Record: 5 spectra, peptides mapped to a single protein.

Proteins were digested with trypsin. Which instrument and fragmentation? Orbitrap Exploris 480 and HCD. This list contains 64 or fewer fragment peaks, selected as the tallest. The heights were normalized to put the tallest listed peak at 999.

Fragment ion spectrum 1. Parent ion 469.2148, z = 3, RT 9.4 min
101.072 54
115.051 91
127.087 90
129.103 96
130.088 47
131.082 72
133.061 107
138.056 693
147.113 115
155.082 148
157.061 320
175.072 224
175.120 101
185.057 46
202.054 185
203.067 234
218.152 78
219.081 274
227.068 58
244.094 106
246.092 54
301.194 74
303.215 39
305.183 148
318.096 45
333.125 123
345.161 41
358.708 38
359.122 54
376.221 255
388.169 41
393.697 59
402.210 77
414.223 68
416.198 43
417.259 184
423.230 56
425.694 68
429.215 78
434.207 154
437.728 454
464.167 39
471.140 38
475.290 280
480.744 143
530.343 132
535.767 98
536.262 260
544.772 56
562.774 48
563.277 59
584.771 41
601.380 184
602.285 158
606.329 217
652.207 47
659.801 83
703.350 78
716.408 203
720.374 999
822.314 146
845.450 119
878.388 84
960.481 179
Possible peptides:
1. SDDQDEDAINKR (very high, 99%)
Fragment annotation: y1 at 175.120, y2 at 303.215, y3 at 417.259, y4 at 530.343, y5 at 601.380, y5++ at 301.194, y6 at 716.408, y6++ at 358.708, y7 at 845.450, y7++ at 423.230, y8 at 960.481, y8++ at 480.744, y9++ at 544.772, y10++ at 602.285, y11++ at 659.801, b2 at 203.067, b3 at 318.096, y7-H2O++ at 414.223, y9-H2O++ at 535.767, y9-NH3++ at 536.262, b2-H2O at 185.057, a2 at 175.072, int(DDQ) at 359.122, immonium Q at 101.072
Likely also present: AM[Oxidation]NMVASAK (2+, m/z 469.73): y1 at 147.113, y2 at 218.152, b2 at 219.081, y3 at 305.183, b3 at 333.125, y4 at 376.221, b4 at 464.167, y5 at 475.290, y6 at 606.329, y7 at 720.374

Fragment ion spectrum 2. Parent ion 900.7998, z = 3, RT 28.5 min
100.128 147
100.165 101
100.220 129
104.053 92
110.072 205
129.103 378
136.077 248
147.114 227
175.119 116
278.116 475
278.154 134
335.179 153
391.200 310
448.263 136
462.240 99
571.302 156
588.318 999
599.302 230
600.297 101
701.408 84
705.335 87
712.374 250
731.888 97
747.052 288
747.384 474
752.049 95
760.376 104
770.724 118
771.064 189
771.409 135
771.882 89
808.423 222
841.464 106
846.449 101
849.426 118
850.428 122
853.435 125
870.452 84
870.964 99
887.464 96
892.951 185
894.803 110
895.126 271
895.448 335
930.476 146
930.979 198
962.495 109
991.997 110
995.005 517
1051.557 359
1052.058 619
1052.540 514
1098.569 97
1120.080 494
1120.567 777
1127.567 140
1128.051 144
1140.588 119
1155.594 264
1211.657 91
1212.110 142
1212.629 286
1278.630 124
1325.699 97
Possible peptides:
1. YNLAHIESGAIFREHIGGGTELGMK (very high, 99%)
Fragment annotation: y1 at 147.114, y2 at 278.154, y3 at 335.179, y4 at 448.263, y9 at 849.426, y10 at 962.495, y18++ at 930.476, y19++ at 995.005, y20++ at 1051.557, y21++ at 1120.080, y22++ at 1155.594, y23+++ at 808.423, y24+++ at 846.449, b2 at 278.116, b3 at 391.200, b4 at 462.240, b5 at 599.302, b6 at 712.374, b23++ at 1212.110, y1-H2O at 129.103, a5 at 571.302, prec-H2O+++ at 894.803, prec-NH3+++ at 895.126, immonium M at 104.053, immonium H at 110.072, immonium Y at 136.077, y9 13C at 850.428, y18++ 13C at 930.979, y20++ 13C at 1052.058

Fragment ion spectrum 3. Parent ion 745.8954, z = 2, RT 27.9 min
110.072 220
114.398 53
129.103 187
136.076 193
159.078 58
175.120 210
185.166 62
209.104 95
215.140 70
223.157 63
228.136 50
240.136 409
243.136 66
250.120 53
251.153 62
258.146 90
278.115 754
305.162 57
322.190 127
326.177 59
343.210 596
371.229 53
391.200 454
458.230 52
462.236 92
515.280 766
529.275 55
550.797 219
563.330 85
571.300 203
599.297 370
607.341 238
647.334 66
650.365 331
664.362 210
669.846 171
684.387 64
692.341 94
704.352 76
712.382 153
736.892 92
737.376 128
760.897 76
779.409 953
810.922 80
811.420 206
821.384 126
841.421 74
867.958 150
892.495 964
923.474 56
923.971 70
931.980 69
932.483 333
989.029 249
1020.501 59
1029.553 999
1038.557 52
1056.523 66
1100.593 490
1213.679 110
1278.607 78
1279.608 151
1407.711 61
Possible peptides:
1. YNLAHIESGAIFR (very high, 99%)
Fragment annotation: y1 at 175.120, y2 at 322.190, y5 at 563.330, y6 at 650.365, y7 at 779.409, y8 at 892.495, y9 at 1029.553, y9++ at 515.280, y10 at 1100.593, y10++ at 550.797, y11 at 1213.679, y11++ at 607.341, y12++ at 664.362, b2 at 278.115, b3 at 391.200, b4 at 462.236, b5 at 599.297, b6 at 712.382, b7 at 841.421, b10 at 1056.523, y2-NH3 at 305.162, a2 at 250.120, a5 at 571.300, a6 at 684.387, prec-H2O++ at 736.892, prec-NH3++ at 737.376, int(AH) at 209.104, int(IE-CO) at 215.140, int(HI-CO) at 223.157, int(NL) at 228.136, int(IE) at 243.136, int(HI) at 251.153, immonium H at 110.072, immonium Y at 136.076
Likely also present: GTVIEITLKEEAKEYADPAR (3+, m/z 745.06): b2 at 159.078, b3 at 258.146, y3 at 343.210, b4 at 371.229, y5 at 529.275, y6 at 692.341, y7 at 821.384, y11 at 1278.607

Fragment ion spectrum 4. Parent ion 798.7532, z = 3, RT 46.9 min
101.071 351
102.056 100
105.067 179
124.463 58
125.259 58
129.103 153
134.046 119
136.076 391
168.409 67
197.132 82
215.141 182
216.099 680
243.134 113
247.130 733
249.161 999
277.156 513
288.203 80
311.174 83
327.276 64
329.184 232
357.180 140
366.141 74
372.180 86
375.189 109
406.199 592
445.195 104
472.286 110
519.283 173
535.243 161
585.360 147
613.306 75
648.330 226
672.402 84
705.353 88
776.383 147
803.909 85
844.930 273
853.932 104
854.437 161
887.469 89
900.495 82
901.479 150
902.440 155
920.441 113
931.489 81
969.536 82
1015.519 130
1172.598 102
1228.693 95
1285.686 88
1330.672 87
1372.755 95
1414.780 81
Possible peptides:
1. YIELEGAGSIDSIKETLLSQLD (very high, 99%)
Fragment annotation: y1 at 134.046, y2 at 247.130, y3 at 375.189, b2 at 277.156, b3 at 406.199, b4 at 519.283, b5 at 648.330, b6 at 705.353, b7 at 776.383, b9 at 920.441, b16++ at 853.932, y3-H2O at 357.180, y4-NH3 at 445.195, y11-H2O at 1228.693, b9-H2O at 902.440, b10-H2O at 1015.519, b13-H2O at 1330.672, b16-H2O++ at 844.930, b17-H2O++ at 901.479, a2 at 249.161, int(TL) at 215.141, int(SQ) at 216.099, int(IE) at 243.134, int(LSQ-H2O) at 311.174, int(LSQ) at 329.184, int(ELE) at 372.180, immonium Q at 101.071, immonium E at 102.056, immonium Y at 136.076, b16++ 13C at 854.437

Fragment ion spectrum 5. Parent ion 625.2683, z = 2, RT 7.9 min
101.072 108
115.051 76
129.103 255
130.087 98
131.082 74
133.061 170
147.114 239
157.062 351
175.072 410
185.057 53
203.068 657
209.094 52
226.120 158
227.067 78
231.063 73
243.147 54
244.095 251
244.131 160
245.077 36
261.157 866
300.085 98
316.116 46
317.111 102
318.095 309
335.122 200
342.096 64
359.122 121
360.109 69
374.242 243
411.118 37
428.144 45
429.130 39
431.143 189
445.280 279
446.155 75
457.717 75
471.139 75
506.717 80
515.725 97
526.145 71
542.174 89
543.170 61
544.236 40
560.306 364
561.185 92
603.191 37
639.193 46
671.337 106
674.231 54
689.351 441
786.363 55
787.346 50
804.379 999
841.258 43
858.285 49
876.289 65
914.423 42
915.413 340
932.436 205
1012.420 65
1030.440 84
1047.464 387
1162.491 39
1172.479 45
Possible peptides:
1. SDDQDEDAINK (very high, 99%)
Fragment annotation: y1 at 147.114, y2 at 261.157, y3 at 374.242, y4 at 445.280, y5 at 560.306, y6 at 689.351, y7 at 804.379, y8 at 932.436, y9 at 1047.464, y10 at 1162.491, b2 at 203.068, b3 at 318.095, b4 at 446.155, b5 at 561.185, b8 at 876.289, y1-H2O at 129.103, y1-NH3 at 130.087, y2-H2O at 243.147, y2-NH3 at 244.131, y6-H2O at 671.337, y7-H2O at 786.363, y7-NH3 at 787.346, y8-H2O at 914.423, y8-NH3 at 915.413, y8-H2O++ at 457.717, y9-NH3 at 1030.440, y9-NH3++ at 515.725, b2-H2O at 185.057, b3-H2O at 300.085, b4-H2O at 428.144, b4-NH3 at 429.130, b5-H2O at 543.170, b8-H2O at 858.285, a2 at 175.072, int(DE-H2O) at 227.067, int(DD) at 231.063, int(DQ) at 244.095, int(DE) at 245.077, int(EDA) at 316.116, int(DED-H2O) at 342.096, int(DDQ) at 359.122, int(DED) at 360.109, int(DEDA) at 431.143, immonium Q at 101.072

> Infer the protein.
Adenylate kinase (adk, A0A4P6I2T3, Solidesulfovibrio carbinolicus).

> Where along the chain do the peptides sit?
YNLAHIESGAIFR (24-36), YNLAHIESGAIFREHIGGGTELGMK (24-48), SDDQDEDAINK (162-172), SDDQDEDAINKR (162-173), YIELEGAGSIDSIKETLLSQLD (202-223).

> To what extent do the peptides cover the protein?
Residues covered: 59; residues in the protein: 223; coverage: 26%.